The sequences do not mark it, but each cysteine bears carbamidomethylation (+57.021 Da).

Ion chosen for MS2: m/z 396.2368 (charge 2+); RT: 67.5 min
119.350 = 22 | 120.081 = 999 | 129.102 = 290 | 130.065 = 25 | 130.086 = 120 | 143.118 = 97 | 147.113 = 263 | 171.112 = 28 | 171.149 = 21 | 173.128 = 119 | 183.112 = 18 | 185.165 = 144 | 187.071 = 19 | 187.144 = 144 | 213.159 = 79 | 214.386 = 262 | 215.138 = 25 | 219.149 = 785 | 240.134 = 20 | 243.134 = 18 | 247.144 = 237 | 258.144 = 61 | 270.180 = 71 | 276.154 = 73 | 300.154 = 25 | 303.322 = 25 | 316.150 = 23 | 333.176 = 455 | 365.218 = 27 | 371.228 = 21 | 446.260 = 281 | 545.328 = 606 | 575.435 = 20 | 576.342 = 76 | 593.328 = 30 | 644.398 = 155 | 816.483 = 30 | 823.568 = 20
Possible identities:
- FVVIGEK [99%]
Mods: none; Precursor error: +0.2 ppm; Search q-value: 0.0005; Source protein: RNA-binding protein KhpB N-terminal domain-containing protein (NAMH_0843, B9L9D8); Neutral mass: 790.459 Da; Order not fixed by the main ion series: none
Fragment assignments: 120.081 -> F immonium; 129.102 -> y1-H2O; 130.086 -> y1-NH3; 143.118 -> internal IG-CO; 147.113 -> y1; 171.112 -> internal IG; 185.165 -> internal VI-CO; 187.071 -> internal GE; 213.159 -> internal VI; 219.149 -> a2; 247.144 -> b2; 258.144 -> y2-H2O; 270.180 -> internal VIG; 276.154 -> y2; 300.154 -> internal IGE; 316.150 -> y3-NH3; 333.176 -> y3; 446.260 -> y4; 545.328 -> y5; 644.398 -> y6

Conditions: Origin (species): Nautilia sp. PV-1. Experimental condition: strain: PV-1; material: cells; genome: NZ_CP026530. The peptides come from proteins digested with trypsin. The instrument was Q Exactive HF.